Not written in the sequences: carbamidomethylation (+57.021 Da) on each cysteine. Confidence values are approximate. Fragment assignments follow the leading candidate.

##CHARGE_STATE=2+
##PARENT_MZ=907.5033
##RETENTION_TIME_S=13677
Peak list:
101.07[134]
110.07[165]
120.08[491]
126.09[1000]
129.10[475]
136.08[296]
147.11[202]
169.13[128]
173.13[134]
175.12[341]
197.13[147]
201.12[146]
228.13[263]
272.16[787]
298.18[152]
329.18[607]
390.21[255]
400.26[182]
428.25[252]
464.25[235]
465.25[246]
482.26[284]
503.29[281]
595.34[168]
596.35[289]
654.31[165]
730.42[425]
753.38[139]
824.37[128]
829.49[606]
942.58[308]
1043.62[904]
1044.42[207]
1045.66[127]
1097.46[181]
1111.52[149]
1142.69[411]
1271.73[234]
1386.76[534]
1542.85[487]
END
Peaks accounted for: 175.12 is y1, 390.21 is y3, 503.29 is y4, 730.42 is y6, 829.49 is y7, 942.58 is y8, 1043.62 is y9, 1142.69 is y10, 1271.73 is y11, 1386.76 is y12, 1542.85 is y14, 272.16 is b2, 329.18 is b3, 428.25 is b4, 654.31 is b6-H2O, 753.38 is b7-H2O, 173.13 is VT-CO internal, 201.12 is VT internal, 228.13 is NI internal
Likeliest peptide: (ac)-TKGVDEVTIVNILTNR (0.98)
Modifications: acetylation on the N-terminus; Formula: C78H136N22O27; Theoretical neutral mass: 1812.9945 Da; Bond coverage: 12 of 15; Protein's organism: Homo sapiens; Order not fixed by the main ion series: T1-K2, N11-I12, T14-N15

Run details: The origin of the sample is Homo sapiens. Recorded for this sample: material: cell line; strain: OVCA433. Protein digestion was performed with trypsin. Fragmentation technique: HCD.